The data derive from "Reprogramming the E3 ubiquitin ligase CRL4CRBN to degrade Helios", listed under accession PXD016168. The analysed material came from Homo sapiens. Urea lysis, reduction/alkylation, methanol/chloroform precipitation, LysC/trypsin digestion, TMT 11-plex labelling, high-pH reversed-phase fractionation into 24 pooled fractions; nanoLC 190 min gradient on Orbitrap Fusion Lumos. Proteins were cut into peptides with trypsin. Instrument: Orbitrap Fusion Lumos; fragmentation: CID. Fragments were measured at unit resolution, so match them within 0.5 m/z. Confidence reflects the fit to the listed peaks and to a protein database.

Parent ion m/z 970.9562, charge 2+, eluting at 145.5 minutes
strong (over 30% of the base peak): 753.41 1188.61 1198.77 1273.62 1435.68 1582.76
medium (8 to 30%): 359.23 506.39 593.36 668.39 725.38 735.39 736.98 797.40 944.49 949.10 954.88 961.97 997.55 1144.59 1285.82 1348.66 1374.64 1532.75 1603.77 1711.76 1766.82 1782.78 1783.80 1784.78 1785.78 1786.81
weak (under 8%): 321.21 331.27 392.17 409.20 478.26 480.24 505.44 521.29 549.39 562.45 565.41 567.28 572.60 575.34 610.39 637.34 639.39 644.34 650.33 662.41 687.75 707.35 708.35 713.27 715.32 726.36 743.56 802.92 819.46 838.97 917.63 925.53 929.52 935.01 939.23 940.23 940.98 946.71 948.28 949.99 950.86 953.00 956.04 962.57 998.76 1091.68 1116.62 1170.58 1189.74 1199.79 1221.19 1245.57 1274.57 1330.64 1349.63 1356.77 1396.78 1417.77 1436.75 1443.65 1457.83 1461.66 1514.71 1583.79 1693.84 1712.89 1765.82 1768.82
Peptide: (tmt)-EFSC(cam)PFFETSAAYR [99%]
Modified residues: a TMT 6/10/11-plex tag on the N-terminus and carbamidomethylation on C4
Elemental formula: C86[13C]4H126N19[15N]O26S
Calculated monoisotopic mass: 1939.8977 Da
Precursor mass error: +0.1 ppm
Cleavages seen: 13 of 13
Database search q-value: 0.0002
Residues whose order the peaks leave open: none
Ion assignments:
- 1188.61: y(10)+
- 1435.68: y(12)+
- 1582.76: y(13)+
- 753.41: b(4)+
- 1273.62: b(8)+
- 725.38: a(4)+
- 668.39: y(6)+
- 1144.59: b(7)+
- 1348.66: y(11)+
- 506.39: b(2)+
- 593.36: b(3)+
- 997.55: b(6)+
- 359.23: b(1)+
- 961.97: p-H2O++
- 1603.77: b(12)+
- 944.49: y(8)+
- 1766.82: b(13)+
- 735.39: b(4)-H2O+
- 797.40: y(7)+
- 1532.75: b(11)+
- 1374.64: b(9)+
- 1461.66: b(10)+
- 331.27: a(1)+
- 478.26: a(2)+
- 1091.68: y(9)+
- 1583.79: y(13)+ isotope
- 1514.71: b(11)-H2O+
- 1116.62: a(7)+
- 567.28: y(5)+
- 565.41: a(3)+
- 1436.75: y(12)+ isotope
- 1189.74: y(10)+ isotope
- 575.34: b(3)-H2O+
- 480.24: y(4)+
- 1443.65: b(10)-H2O+
- 1274.57: b(8)+ isotope
- 1170.58: y(10)-H2O+
- 1417.77: y(12)-H2O+
- 549.39: y(5)-H2O+
- 409.20: y(3)+
- 1330.64: y(11)-H2O+
- 1349.63: y(11)+ isotope
- 650.33: y(6)-H2O+
- 321.21: y(2)-NH3+
- 392.17: y(3)-NH3+